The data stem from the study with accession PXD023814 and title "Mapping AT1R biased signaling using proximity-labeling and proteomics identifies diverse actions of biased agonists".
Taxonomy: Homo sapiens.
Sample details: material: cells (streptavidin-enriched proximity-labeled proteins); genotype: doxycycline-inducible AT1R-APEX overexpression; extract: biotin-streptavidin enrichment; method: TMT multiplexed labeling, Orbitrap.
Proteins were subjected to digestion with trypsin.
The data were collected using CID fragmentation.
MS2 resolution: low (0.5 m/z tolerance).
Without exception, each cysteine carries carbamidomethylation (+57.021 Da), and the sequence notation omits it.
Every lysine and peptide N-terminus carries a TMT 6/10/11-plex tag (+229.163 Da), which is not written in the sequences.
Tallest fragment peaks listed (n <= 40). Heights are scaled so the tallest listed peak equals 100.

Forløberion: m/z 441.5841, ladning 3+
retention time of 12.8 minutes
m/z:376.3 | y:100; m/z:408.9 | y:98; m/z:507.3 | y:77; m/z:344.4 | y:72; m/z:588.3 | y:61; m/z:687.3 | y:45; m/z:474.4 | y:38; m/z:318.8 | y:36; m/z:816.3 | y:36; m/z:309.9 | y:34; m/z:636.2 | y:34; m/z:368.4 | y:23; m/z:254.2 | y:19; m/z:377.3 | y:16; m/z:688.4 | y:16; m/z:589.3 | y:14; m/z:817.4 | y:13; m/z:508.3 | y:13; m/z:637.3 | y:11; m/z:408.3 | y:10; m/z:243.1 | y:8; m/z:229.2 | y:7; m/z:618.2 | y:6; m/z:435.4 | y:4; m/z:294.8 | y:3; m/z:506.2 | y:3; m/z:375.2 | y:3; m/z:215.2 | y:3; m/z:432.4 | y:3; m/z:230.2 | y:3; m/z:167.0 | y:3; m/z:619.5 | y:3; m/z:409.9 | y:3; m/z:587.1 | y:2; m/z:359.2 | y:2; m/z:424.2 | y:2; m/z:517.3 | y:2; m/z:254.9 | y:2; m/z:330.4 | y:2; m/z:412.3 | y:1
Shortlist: {"TDAAVEMK": "confident"}
Formula: C51[13C]8H101N11[15N]2O18S; Calculated mass: 1321.7317 Da; Matched intensity: 88%; Backbone bonds with an ion: 5 of 7; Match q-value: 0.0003; Source protein: Drebrin (DBN1, Q16643); Protein positions: 166-173; Organism: Homo sapiens; Observed mass: 1321.730 Da
What each peak is: y1 at 376.3, b6(2+) at 408.9, y2 at 507.3, b5(2+) at 344.4, b4 at 588.3, b5 at 687.3, b7(2+) at 474.4, y3(2+) at 318.8, b6 at 816.3, y3 at 636.2, y4(2+) at 368.4, y2(2+) at 254.2, y1 M+1 at 377.3, b5 M+1 at 688.4, b4 M+1 at 589.3, b6 M+1 at 817.4, y2 M+1 at 508.3, y3 M+1 at 637.3, y3-H2O at 618.2, b4(2+) at 294.8, b3 at 517.3